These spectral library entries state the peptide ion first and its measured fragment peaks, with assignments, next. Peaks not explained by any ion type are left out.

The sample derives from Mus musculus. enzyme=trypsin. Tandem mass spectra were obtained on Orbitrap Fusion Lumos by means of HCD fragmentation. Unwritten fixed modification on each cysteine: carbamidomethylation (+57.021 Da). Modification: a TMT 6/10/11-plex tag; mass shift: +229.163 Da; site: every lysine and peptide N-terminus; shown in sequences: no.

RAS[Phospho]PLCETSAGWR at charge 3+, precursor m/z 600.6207
133.043/1159 "imm(C(cam))",158.092/920 "y1-NH3",159.092/3237 "imm(W)",175.119/3884 "y1",193.639/4243 "b1²⁺",229.158/782 "b2²⁺"
230.170/5615 "tag ion",263.669/10000 "b3-H3PO4²⁺",312.195/1620 "b4-H3PO4²⁺",312.657/847 "b3²⁺",344.171/1208 "y2-NH3",418.220/913 "y3"
489.258/1470 "y4",513.276/1147 "b7-H3PO4²⁺",526.331/3137 "b3-H3PO4",567.962/2284 "prec-H3PO4³⁺",576.290/2896 "y5",677.338/4321 "y6"
806.381/2328 "y7",948.398/804 "y8-H2O",966.411/4009 "y8",967.414/4092 "y8 iso1",1079.494/801 "y9",1080.497/1006 "y9 iso1"
1176.546/2827 "y10"
Match probability: 99%